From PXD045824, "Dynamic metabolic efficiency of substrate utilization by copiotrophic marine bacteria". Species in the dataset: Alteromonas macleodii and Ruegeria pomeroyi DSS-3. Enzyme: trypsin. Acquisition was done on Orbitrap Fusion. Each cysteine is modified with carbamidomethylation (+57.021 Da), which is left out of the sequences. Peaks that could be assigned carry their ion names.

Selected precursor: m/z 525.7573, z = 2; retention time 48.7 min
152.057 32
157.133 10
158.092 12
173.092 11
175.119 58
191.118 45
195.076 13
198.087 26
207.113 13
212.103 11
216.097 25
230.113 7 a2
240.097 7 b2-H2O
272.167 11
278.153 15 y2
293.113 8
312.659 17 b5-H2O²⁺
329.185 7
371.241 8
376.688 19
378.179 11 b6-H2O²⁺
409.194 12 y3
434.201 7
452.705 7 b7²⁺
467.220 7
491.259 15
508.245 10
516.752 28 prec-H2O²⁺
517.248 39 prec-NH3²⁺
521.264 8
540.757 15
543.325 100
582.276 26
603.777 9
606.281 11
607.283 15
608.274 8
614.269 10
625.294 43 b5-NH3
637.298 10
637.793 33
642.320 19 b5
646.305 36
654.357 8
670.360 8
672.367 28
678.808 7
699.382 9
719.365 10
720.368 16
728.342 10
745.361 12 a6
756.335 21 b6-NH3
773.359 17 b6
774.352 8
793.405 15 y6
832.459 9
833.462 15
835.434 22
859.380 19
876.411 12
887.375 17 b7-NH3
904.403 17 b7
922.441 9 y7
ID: QELRDMMK
Estimated confidence: 0.99
Modified residues: none | Monoisotopic mass: 1049.4998 Da | Explained intensity: 28% | Cleavages seen: 5 of 7 | Protein: ATPase MipZ (SPO0689, Q5LVL1) | Location: 251-258 | Taxon: Ruegeria pomeroyi | Precursor neutral mass: 1049.500 Da | Order not fixed by the main ion series: L3-D5
Likely co-fragmented peptide: GSAYEPASIR/2 at m/z 525.76, with y1 = 175.12 | b3 = 216.10 | y5 = 543.33 | y6 = 672.37 | y7 = 835.43 | b9 = 876.41